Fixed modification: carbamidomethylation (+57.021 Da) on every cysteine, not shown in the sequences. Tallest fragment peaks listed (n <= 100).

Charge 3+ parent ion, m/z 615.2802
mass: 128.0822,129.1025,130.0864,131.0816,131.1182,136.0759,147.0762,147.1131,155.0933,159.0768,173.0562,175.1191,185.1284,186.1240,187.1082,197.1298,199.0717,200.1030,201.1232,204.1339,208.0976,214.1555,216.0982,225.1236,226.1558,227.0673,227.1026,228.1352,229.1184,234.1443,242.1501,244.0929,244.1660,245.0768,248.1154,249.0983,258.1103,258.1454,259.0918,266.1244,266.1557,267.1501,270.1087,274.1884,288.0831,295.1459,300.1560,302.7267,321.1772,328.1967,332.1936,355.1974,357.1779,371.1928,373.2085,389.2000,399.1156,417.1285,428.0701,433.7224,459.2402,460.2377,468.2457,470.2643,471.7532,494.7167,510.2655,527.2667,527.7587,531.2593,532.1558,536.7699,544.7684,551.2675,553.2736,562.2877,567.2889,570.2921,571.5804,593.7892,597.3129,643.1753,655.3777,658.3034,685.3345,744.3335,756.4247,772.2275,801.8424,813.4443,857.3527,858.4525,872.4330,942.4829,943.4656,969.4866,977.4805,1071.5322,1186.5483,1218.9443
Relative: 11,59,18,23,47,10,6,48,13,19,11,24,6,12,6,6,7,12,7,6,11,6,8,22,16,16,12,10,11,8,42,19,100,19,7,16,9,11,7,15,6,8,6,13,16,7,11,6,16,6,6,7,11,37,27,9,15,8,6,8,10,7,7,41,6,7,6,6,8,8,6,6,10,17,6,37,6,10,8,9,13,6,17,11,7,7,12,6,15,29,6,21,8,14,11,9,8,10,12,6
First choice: LQDGDEDEEGTGKPEPK - almost certain
Modified residues: none
Formula: C75H118N20O34
Monoisotopic mass: 1842.8119 Da
Error: +3.7 ppm
Explained intensity: 43%
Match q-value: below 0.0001
Source protein: Uncharacterized protein T20B12.3 (T20B12.3, P41843)
Location: 439-455
Order taken from the database: L1-Q2, G4-D5, G12-K13
Assigned peaks:
129.1025: y1-H2O
130.0864: y1-NH3
147.1131: y1
187.1082: y3²⁺
214.1555: a2
216.0982: int GTG
225.1236: b2-NH3
226.1558: y2-H2O
242.1501: b2
244.1660: y2
288.0831: int DGD
328.1967: y6²⁺
355.1974: y3-H2O
357.1779: b3
373.2085: y3
417.1285: int DGDE
470.2643: y4
471.7532: y9²⁺
527.2667: y10-H2O²⁺
527.7587: y10-NH3²⁺
593.7892: y11²⁺
655.3777: y6
658.3034: y12²⁺
744.3335: y14²⁺
756.4247: y7
801.8424: y15²⁺
813.4443: y8
857.3527: y16-NH3²⁺
942.4829: y9
1071.5322: y10
1186.5483: y11

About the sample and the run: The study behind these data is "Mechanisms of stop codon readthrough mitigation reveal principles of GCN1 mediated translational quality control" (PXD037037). Species listed for the study: Caenorhabditis elegans and Homo sapiens. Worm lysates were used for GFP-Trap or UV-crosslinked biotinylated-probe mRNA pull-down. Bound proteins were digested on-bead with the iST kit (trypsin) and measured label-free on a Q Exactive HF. The sample was digested using trypsin. These are HCD spectra acquired on Q Exactive HF.